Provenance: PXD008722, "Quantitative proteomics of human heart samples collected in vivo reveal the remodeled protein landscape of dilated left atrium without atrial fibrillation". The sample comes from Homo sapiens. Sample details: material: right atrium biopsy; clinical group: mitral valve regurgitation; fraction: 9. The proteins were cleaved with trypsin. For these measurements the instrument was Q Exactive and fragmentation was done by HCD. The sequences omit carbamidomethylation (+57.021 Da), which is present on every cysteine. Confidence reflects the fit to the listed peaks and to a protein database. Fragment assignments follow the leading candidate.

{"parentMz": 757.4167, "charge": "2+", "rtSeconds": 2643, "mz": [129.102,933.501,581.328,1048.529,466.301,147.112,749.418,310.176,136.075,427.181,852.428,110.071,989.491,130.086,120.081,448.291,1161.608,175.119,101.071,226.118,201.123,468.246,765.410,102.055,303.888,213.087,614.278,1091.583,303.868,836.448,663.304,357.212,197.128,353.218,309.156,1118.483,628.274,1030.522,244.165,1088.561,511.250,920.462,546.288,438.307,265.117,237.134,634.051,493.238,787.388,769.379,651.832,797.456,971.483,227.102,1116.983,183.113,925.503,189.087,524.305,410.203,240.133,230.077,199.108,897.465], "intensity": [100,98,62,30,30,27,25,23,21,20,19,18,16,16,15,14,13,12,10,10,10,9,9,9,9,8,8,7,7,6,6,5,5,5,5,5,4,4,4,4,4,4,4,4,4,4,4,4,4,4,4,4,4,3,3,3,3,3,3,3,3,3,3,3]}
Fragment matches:
* 147.112 = y1
* 310.176 = y2
* 524.305 = y4
* 749.418 = y6
* 836.448 = y7
* 933.501 = y8
* 1048.529 = y9
* 1161.608 = y10
* 353.218 = b3
* 466.301 = b4
* 581.328 = b5
* 765.410 = b7
* 546.288 = b10 2+
* 129.102 = y1-H2O
* 130.086 = y1-NH3
* 1030.522 = y9-H2O
* 448.291 = b4-H2O
* 197.128 = a2
* 438.307 = a4
* 213.087 = int. DP
* 226.118 = int. PQ
* 357.212 = int. KLD
* 410.203 = int. PSPQ
* 511.250 = int. PSPQT
* 101.071 = Imm-Q
* 136.075 = Imm-Y
Suggested sequence: [Gln->pyro-Glu]-QIKLDPSPQTIYK
Estimated probability: 99%
Formula: C70H112N16O21